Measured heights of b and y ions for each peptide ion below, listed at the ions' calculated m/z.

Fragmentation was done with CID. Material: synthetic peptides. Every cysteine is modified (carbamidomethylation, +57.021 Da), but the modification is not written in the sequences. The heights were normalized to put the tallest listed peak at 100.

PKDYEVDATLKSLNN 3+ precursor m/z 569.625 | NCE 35
(226.155 5) "b2"
(247.104 7) "y2"
(341.182 5) "b3"
(344.703 5) "y6(2+)"
(360.188 5) "y3"
(366.682 17) "b6(2+)"
(395.227 10) "y7(2+)"
(424.195 27) "b7(2+)"
(430.745 7) "y8(2+)"
(447.220 12) "y4"
(459.714 24) "b8(2+)"
(488.259 10) "y9(2+)"
(504.245 12) "b4"
(510.238 37) "b9(2+)"
(537.793 15) "y10(2+)"
(575.315 15) "y5"
(602.314 5) "y11(2+)"
(630.827 17) "b11(2+)"
(633.288 12) "b5"
(674.343 17) "b12(2+)"
(683.846 15) "y12(2+)"
(688.399 44) "y6"
(730.885 88) "b13(2+)"
(732.356 100) "b6"
(741.360 34) "y13(2+)"
(787.907 98) "b14(2+)"
(789.446 27) "y7"
(847.383 10) "b7"
(860.484 5) "y8"
(918.420 10) "b8"
(975.511 2) "y9"
(1019.468 5) "b9"

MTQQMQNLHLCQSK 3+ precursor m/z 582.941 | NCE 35
(233.095 10) "b2"
(234.145 2) "y2"
(361.154 2) "b3"
(386.692 5) "y6(2+)"
(443.234 5) "y7(2+)"
(489.213 7) "b4"
(500.256 68) "y8(2+)"
(522.234 5) "y4"
(556.752 9) "b9(2+)"
(564.285 76) "y9(2+)"
(613.294 2) "b10(2+)"
(620.253 6) "b5"
(629.805 47) "y10(2+)"
(635.318 5) "y5"
(693.834 68) "y11(2+)"
(748.312 16) "b6"
(757.864 100) "y12(2+)"
(772.377 7) "y6"
(800.855 5) "b13(2+)"
(808.388 82) "y13(2+)"
(999.504 2) "y8"

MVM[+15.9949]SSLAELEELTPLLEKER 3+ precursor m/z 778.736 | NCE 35
(231.116 2) "b2"
(378.152 4) "b3"
(442.764 2) "y7(2+)"
(465.184 1) "b4"
(552.216 1) "b5"
(561.299 2) "y4"
(614.351 2) "y10(2+)"
(665.300 2) "b6"
(674.383 4) "y5"
(678.872 5) "y11(2+)"
(735.414 19) "y12(2+)"
(736.337 2) "b7"
(799.935 8) "y13(2+)"
(835.454 30) "y14(2+)"
(865.379 1) "b8"
(884.520 7) "y7"
(891.996 25) "y15(2+)"
(935.512 19) "y16(2+)"
(979.028 60) "y17(2+)"
(985.568 3) "y8"
(1052.546 100) "y18(2+)"
(1102.080 8) "y19(2+)"